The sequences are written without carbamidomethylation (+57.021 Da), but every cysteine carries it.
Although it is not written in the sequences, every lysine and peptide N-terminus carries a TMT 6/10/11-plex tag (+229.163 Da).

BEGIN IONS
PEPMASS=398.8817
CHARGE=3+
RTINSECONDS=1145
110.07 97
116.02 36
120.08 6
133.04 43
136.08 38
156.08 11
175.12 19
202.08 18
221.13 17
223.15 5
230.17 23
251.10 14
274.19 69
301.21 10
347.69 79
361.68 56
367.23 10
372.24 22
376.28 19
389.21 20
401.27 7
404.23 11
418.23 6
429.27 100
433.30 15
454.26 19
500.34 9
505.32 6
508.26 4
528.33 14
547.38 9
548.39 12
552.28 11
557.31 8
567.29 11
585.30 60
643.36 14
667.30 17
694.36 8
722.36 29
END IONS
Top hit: AAGVDYDVR
Reliability: almost certain
Formula: C49[13C]4H84N13[15N]O17
Share of listed intensity explained: 38%
Bond coverage: 8 of 8
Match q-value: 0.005
Protein match: NADH-quinone oxidoreductase subunit D (nuoD, A0A1Z3W852)
Position in protein: 239-247
Observed mass: 1193.623 Da
Peak identities: 429.27 -> b3; 274.19 -> y2; 136.08 -> immonium Y; 230.17 -> whole tag; 372.24 -> b2; 389.21 -> y3; 175.12 -> y1; 667.30 -> y5; 528.33 -> b4; 643.36 -> b5; 552.28 -> y4; 301.21 -> b1; 500.34 -> a4; 401.27 -> a3

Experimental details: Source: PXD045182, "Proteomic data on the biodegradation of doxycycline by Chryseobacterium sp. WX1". Sample origin: Chryseobacterium sp. P567. The sample: strain: WX1; material: cells; time: 24 h; medium: doxycycline degradation medium. Digest: trypsin. How were the spectra acquired? On Orbitrap Exploris 480, using HCD.